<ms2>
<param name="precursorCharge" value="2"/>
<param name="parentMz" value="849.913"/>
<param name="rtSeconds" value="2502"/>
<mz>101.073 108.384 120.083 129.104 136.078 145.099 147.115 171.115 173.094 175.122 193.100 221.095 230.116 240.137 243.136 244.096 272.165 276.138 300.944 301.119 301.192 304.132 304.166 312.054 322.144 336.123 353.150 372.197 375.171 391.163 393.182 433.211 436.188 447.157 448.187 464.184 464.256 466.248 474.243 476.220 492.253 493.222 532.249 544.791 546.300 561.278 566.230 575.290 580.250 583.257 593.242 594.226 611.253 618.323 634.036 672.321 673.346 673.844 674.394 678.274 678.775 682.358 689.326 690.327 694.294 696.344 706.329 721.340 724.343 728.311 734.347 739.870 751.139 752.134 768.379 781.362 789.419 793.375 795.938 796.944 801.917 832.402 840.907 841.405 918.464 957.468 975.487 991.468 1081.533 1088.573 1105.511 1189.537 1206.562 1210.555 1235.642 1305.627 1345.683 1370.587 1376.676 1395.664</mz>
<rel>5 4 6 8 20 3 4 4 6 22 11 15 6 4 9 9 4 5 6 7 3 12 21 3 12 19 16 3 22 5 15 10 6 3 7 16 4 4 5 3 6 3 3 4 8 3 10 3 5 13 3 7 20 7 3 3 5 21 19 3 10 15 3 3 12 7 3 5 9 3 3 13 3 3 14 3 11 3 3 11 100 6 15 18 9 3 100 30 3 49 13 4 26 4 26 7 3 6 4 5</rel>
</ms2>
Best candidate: YGDQFIGEDKLEER (99%)
Mods: none; Theoretical neutral mass: 1697.7897 Da; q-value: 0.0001; Measured neutral mass: 1697.811 Da
Ion assignments: 101.07 Imm-Q, 120.08 Imm-F, 136.08 Imm-Y, 171.12 internal IG, 175.12 y1, 193.10 a2, 221.10 b2, 243.14 internal LE, 244.10 internal DQ, 276.14 internal QF, 301.12 internal GDQ, 304.17 y2, 336.12 b3, 433.21 y3, 436.19 a4, 447.16 b4-NH3, 448.19 internal GDQF, 464.18 b4, 544.79 y9^2, 546.30 y4, 583.26 a5, 593.24 b5-H2O, 594.23 b5-NH3, 611.25 b5, 618.32 y10^2, 673.35 y11-H2O^2, 673.84 y11-NH3^2, 674.39 y5, 682.36 y11^2, 689.33 b12-H2O^2, 696.34 a6, 706.33 b6-H2O, 724.34 b6, 739.87 y12^2, 768.38 y13^2, 781.36 b7, 789.42 y6, 840.91 p-H2O^2, 841.41 p-NH3^2, 918.46 y7, 957.47 y8-H2O, 975.49 y8, 1088.57 y9, 1235.64 y10, 1345.68 y11-H2O, 1395.66 b12

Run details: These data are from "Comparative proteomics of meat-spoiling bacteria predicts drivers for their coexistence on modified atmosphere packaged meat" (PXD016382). Digest: trypsin. Setup: Q Exactive HF-X, HCD.